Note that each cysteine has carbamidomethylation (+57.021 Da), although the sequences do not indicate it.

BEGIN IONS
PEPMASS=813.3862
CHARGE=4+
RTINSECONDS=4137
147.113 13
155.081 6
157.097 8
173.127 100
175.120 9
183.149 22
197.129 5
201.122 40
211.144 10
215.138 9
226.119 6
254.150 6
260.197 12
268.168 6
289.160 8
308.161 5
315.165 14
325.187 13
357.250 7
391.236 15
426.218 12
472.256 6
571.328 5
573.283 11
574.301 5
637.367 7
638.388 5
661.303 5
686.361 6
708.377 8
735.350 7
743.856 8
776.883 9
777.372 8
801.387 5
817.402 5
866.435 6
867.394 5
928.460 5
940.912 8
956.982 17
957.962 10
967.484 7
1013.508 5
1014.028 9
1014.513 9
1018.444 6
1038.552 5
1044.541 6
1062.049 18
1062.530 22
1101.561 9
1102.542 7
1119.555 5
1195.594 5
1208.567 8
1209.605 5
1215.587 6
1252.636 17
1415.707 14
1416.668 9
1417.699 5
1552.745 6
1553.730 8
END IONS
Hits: {"GVSVGPILSSSASDIFCDNENGPNFLFHNR": "strong"}
Chemical formula: C141H212N40O47S
Share of listed intensity explained: 15%
Bond coverage: 10 of 29
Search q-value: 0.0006
Protein's organism: Homo sapiens
Residues whose order the peaks leave open: G1-V2, S3-I15, F16-E20, P23-F25
Fragment matches:
m/z 157.10: b2
m/z 175.12: y1
m/z 226.12: b3-H2O
m/z 289.16: y2
m/z 325.19: b4-H2O
m/z 426.22: y3
m/z 573.28: y4
m/z 686.36: y5
m/z 940.91: y15++
m/z 1044.54: y8
m/z 1101.56: y9
m/z 1215.59: y10
Another precursor seems to contribute: SINPLGGFVHYGEVTNDFVMLK, 3+, precursor 813.08. Ions: y1 147.11, b2 201.12, y2 260.20, b3 315.17, y3 391.24, y5 637.37, y7 866.44, y8 967.48, y10 1195.59, y13 1552.75

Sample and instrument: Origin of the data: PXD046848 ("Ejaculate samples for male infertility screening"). Sample species: Homo sapiens. Recorded for this sample: material: seminal plasma; clinical group: healthy normozoospermic fertile. Protease for the digest: trypsin. Which instrument? Q Exactive HF.